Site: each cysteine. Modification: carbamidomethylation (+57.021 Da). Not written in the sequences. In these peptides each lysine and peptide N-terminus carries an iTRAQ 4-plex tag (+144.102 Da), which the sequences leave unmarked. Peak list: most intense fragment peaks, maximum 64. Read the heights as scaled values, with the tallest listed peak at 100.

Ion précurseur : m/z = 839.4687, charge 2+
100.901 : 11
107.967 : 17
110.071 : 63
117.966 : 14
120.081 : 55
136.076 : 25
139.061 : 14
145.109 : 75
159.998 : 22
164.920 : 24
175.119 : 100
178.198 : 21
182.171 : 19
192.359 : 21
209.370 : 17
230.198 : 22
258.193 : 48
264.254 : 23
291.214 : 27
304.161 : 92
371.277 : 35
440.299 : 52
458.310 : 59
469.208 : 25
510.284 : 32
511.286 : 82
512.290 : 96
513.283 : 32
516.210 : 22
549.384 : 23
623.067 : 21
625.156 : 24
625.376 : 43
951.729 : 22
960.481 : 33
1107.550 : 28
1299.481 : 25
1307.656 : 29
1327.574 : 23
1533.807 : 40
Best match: LLSLFLAQTQDER
Chance of being right: 99%
Next best: nothing close
Modifications: only the fixed ones | Formula: C72[13C]3H124N19[15N]O23 | Matched intensity: 43% | From protein: Isoform 2 of Cilia- and flagella-associated protein 54 (Cfap54, Q8C6S9-2) | Location: 1904-1916 | Organism: Mus musculus | Precursor neutral mass: 1676.923 Da | Order not shown by the fragments: L6-D11
Assignments: 175.119 y1+ | 304.161 y2+ | 960.481 y8+ | 1107.550 y9+ | 1307.656 y11+ | 258.193 b1+ | 371.277 b2+ | 458.310 b3+ | 440.299 b3-H2O+ | 230.198 a1+ | 120.081 F immonium | 145.109 tag ion

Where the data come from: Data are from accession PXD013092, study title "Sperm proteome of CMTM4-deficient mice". Species: Mus musculus. Experimental condition: material: sperm; itraq mix: Cmtm4 knockout and wild type. Proteins were digested with trypsin. MS/MS acquired on Q Exactive.